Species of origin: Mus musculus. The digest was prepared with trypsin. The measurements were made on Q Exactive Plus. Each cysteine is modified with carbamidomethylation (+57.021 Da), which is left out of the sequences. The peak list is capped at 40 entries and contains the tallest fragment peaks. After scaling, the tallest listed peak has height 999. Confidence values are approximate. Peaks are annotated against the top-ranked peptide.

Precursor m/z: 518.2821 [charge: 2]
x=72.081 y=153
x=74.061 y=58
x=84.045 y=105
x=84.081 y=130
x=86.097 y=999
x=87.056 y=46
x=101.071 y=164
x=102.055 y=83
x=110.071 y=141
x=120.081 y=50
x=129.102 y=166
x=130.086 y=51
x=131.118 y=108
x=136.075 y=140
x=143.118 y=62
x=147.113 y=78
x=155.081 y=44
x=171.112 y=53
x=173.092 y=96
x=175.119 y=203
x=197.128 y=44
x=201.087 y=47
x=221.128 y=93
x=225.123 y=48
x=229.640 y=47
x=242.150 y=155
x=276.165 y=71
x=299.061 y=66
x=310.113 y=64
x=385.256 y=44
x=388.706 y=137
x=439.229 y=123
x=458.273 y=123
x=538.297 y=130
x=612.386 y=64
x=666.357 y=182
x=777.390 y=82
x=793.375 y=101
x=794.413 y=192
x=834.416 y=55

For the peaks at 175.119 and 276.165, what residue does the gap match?
The spacing of 101.046 matches threonine (T), whose residue mass is 101.048.

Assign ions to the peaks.
86.097 [imm. L/I], 175.119 [y1], 794.413 [y6], 666.357 [y5], 101.071 [a2], 242.150 [b3], 72.081 [imm. V], 136.075 [imm. Y], 388.706 [y6-18^2+], 538.297 [y4], 439.229 [y3], 84.045 [imm. Q-17], 777.390 [y6-17], 276.165 [y2], 143.118 [int GI-28], 74.061 [imm. T], 171.112 [int GI]

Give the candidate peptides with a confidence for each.
AGIQQVYTR (confidence 99%)

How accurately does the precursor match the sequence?
The calculated m/z equals 518.2827; accordingly, the error equals -1.2 ppm.

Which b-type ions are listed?
b3.

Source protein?
Cullin-1 (Cul1, Q9WTX6), residues 26 to 34.